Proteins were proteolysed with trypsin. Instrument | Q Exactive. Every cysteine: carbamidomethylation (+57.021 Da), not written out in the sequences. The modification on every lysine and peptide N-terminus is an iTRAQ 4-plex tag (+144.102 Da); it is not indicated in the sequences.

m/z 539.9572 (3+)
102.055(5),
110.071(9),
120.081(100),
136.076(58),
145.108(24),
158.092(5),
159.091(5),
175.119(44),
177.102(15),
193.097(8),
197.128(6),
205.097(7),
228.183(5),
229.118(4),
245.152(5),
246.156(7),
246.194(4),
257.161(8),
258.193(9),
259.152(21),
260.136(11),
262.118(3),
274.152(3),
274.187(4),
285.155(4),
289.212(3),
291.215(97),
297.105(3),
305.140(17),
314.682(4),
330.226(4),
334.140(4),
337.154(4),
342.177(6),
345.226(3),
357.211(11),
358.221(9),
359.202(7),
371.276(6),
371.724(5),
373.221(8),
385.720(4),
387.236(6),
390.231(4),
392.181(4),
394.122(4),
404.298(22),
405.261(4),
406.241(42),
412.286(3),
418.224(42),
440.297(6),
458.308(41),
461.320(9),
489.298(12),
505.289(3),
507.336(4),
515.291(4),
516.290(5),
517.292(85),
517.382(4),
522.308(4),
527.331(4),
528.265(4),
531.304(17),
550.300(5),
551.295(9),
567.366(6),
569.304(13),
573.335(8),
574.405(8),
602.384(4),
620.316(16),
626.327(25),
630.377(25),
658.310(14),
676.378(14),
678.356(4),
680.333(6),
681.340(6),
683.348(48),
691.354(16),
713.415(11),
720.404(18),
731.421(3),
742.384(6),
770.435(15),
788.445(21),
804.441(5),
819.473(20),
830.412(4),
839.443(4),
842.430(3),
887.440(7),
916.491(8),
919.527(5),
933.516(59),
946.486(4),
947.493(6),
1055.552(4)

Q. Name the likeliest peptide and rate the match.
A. CLVLTGFGGYDK (very strong)

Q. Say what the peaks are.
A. 120.081: immonium F | 136.076: immonium Y | 145.108: tag ion | 177.102: int(GF-CO) | 205.097: int(GF) | 262.118: int(GFG) | 274.187: y1-NH3 | 285.155: y3²⁺ | 291.215: y1 | 305.140: b1 | 342.177: y5²⁺ | 390.231: a2 | 406.241: y2 | 418.224: b2 | 489.298: a3 | 517.292: b3 | 551.295: y3-H2O | 569.304: y3 | 602.384: a4 | 626.327: y4 | 630.377: b4 | 683.348: y5 | 713.415: b5-H2O | 731.421: b5 | 770.435: b6-H2O | 788.445: b6 | 830.412: y6 | 887.440: y7

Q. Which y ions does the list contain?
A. y1, y2, y3, y4, y5, y6 and y7.

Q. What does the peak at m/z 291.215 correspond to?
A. m/z 291.215 is identified as y1, representing the last residue (K), charge 1+.